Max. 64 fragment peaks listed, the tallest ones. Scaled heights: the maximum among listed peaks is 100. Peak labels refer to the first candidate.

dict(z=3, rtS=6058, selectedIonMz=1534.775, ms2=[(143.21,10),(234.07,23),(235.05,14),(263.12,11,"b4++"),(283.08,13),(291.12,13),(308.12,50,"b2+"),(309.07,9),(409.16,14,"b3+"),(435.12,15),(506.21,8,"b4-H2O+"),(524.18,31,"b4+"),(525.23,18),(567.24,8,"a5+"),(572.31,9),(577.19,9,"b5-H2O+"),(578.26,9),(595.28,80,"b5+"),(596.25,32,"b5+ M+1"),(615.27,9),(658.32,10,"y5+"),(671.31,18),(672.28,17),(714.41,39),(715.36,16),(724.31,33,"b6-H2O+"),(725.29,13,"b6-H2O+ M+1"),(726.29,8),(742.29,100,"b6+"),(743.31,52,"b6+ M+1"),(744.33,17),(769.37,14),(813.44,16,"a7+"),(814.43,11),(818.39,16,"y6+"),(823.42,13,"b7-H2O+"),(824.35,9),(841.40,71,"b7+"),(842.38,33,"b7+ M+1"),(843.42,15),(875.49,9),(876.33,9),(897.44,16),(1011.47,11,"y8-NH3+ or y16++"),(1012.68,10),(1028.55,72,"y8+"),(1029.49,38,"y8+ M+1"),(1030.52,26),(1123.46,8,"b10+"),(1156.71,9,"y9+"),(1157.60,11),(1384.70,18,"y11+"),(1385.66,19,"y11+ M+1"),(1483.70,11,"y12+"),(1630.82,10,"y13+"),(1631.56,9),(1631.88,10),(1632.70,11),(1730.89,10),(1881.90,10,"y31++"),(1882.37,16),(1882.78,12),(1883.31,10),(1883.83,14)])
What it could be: {"[Carbamidomethyl]-LHTDAFVPGQPFELQFLVLENEYQVFVNNKPIC[Carbamidomethyl]QFAHR": "35%"}
Measured neutral mass: 4601.303 Da

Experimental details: Digestion protease: trypsin. Method used for fragmentation: HCD. Low-resolution MS/MS; allow 0.5 m/z on fragment masses.